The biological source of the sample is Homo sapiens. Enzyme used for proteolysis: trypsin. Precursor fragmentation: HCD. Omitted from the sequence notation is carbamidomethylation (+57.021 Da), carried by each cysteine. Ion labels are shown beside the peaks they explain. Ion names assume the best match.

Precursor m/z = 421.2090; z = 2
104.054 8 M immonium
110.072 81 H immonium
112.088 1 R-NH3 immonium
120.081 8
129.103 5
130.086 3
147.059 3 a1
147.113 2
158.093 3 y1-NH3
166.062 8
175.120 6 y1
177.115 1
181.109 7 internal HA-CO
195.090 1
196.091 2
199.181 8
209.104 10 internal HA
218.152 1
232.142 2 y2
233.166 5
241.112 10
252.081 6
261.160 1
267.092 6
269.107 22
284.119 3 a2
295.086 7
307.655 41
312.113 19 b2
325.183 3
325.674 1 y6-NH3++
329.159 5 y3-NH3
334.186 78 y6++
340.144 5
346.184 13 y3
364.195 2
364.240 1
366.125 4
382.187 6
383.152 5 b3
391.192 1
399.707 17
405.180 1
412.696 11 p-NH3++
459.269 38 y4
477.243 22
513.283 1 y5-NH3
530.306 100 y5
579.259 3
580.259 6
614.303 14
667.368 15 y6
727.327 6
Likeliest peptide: [Carbamyl]-MHAINGR, 99%
Modifications: carbamylation on the N-terminus
Elemental formula: C33H56N14O10S
Calculated mass: 840.4025 Da
Bonds covered: 6 of 6
From protein: Ceruloplasmin (CP, P00450)
Position in protein: 958-964
Taxon: Homo sapiens
Measured neutral mass: 840.403 Da
Residues whose order the peaks leave open: none